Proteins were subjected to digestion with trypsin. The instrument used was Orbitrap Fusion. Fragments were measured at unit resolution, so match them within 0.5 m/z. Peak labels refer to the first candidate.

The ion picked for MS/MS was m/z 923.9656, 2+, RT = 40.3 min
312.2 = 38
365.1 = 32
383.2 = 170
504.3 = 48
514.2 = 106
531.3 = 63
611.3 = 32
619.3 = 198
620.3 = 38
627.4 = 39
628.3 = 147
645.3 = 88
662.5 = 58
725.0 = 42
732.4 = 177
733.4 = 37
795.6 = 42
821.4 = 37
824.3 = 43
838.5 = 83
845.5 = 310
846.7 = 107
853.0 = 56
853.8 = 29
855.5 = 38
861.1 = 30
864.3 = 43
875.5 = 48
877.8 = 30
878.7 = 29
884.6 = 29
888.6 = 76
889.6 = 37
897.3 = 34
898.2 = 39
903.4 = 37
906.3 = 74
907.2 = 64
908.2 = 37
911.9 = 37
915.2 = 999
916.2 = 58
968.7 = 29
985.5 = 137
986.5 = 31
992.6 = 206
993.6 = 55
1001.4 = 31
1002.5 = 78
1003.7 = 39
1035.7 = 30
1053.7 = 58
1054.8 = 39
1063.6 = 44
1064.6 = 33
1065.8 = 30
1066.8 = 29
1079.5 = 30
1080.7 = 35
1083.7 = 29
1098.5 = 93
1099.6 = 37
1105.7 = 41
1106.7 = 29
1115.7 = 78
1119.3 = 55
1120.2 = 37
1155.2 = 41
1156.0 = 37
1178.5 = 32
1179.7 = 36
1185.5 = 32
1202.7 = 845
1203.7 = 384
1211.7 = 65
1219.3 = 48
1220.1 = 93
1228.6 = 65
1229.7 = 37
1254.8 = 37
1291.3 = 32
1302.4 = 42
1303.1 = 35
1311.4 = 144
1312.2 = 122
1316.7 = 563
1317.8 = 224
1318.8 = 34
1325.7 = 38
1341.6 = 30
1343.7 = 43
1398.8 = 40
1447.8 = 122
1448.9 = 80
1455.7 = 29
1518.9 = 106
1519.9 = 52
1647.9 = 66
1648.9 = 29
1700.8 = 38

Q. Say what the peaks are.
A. prec-H2O^2+ at 915.2 | y10 at 1202.7 | y11 at 1316.7 | y10 iso1 at 1203.7 | y7 at 845.5 | y11 iso1 at 1317.8 | y8 at 992.6 | y5 at 619.3 | y6 at 732.4 | b4-NH3 at 383.2 | b6-NH3 at 628.3 | b9-NH3 at 985.5 | y12 at 1447.8 | y7 iso1 at 846.7 | b5-NH3 at 514.2 | y13 at 1518.9 | b10-NH3 at 1098.5 | b6 at 645.3 | b8-NH3 at 838.5 | y12 iso1 at 1448.9 | b9 at 1002.5 | b10 at 1115.7 | y14 at 1647.9 | b11-NH3 at 1211.7 | b11 at 1228.6 | b5 at 531.3 | y8 iso1 at 993.6 | y13 iso1 at 1519.9 | y4 at 504.3 | b12 at 1343.7 | y9 at 1105.7 | b6-H2O at 627.4 | b9 iso1 at 1003.7 | y5 iso1 at 620.3 | b3-NH3 at 312.2 | b12-H2O at 1325.7 | b15 at 1700.8 | b8 at 855.5 | b11 iso1 at 1229.7 | y6 iso1 at 733.4 | b10-NH3 iso1 at 1099.6 | b9-NH3 iso1 at 986.5 | y14 iso1 at 1648.9 | b13-NH3 at 1455.7 | y9 iso1 at 1106.7

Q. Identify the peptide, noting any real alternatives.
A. QAEAMNPLFLLDEIDK
Certainty: 0.99